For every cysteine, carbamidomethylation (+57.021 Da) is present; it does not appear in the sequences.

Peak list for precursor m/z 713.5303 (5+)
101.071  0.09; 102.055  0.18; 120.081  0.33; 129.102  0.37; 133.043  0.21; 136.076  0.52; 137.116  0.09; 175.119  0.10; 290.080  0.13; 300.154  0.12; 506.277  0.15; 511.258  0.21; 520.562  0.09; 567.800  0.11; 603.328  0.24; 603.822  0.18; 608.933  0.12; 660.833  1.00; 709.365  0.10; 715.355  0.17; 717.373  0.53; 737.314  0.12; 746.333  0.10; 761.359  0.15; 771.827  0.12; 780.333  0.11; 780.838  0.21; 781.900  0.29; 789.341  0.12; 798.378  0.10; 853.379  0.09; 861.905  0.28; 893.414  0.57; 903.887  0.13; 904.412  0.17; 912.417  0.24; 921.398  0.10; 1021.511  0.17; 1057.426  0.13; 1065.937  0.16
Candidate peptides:
#1 QEM(ox)MEYRHQIQSYTCEIDALKGTNDSLMR (45%)
#2 QEMM(ox)EYRHQIQSYTCEIDALKGTNDSLMR (45%)
Source protein: Desmin (DES, P17661)
Protein positions: 319-347
Organism: Homo sapiens
Peaks accounted for for the first candidate:
101.071  a1
102.055  immonium E
133.043  immonium C(cam)
136.076  immonium Y
175.119  y1
290.080  int CE
300.154  int IDA
506.277  y4
511.258  y9 2+
567.800  y10 2+
660.833  y12 2+
717.373  y13 2+
737.314  b11-NH3 2+
780.333  b12-H2O 2+
780.838  b12-NH3 2+
781.900  y14 2+
789.341  b12 2+
861.905  y15 2+
893.414  y8
921.398  b14 2+
1021.511  y9
1057.426  b16-NH3 2+
1065.937  b16 2+

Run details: Sample source (organism): Homo sapiens. Sample details: material: prostate tissue, FFPE radical prostatectomy; extract: whole cell protein extract, FASP digest; method: super-SILAC spike-in, SAX fractionation, Q Exactive. The protease here was trypsin. The peptide ions were fragmented by HCD.